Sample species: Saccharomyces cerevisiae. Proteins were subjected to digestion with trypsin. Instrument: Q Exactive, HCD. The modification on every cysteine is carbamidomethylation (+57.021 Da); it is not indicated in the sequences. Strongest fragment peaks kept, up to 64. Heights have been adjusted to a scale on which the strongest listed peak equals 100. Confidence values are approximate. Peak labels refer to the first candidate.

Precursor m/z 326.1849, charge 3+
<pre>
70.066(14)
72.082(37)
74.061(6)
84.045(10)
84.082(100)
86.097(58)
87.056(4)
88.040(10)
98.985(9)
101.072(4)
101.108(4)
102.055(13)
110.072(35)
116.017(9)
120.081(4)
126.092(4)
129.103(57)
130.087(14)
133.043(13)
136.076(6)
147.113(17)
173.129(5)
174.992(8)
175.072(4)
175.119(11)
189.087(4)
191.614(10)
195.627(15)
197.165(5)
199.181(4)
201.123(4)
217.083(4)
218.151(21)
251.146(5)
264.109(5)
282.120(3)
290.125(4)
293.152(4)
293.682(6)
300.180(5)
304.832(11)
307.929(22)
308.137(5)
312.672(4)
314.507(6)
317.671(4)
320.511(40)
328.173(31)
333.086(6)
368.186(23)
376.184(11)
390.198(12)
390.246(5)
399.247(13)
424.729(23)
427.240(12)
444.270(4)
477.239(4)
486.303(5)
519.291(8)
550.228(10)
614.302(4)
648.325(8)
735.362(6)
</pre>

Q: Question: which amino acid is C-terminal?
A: Residue: arginine (R).

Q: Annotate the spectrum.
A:
84.045 → immonium E-H2O
84.082 → immonium K-NH3
86.097 → immonium L/I
101.108 → a1
102.055 → immonium E
175.119 → y1
195.627 → y3 2+
251.146 → y4-H2O 2+
320.511 → prec-NH3 3+
368.186 → y6 2+
390.246 → y3
424.729 → y7 2+
519.291 → y4
735.362 → y6

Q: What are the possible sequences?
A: KLSEESKR - near certain

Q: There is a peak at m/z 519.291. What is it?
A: For m/z 519.291, the assignment is y4: the last 4 residues (ESKR), charge 1+.